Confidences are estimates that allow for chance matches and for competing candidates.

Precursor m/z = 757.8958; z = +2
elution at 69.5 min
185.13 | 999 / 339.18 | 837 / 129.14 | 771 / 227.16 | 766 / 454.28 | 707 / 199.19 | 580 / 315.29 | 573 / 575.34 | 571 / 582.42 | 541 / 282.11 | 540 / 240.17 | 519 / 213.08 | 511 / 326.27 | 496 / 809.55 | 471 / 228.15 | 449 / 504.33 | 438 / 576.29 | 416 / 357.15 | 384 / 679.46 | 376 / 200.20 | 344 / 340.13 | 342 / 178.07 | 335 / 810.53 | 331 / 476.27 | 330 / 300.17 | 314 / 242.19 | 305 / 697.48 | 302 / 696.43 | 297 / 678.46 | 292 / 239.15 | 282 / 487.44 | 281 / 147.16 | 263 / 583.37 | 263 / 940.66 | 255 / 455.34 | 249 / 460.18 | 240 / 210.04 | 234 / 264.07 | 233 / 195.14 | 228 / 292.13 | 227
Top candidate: SEDLGLVSVQGPASR - possible, 50%; or other - possible, 50%
Marked peaks:
y5+ 487.44
b7-H2O+ or y7-H2O+ 696.43

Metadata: The sample was digested using trypsin. Fragmented using HCD. Fragment tolerance: 0.5 m/z.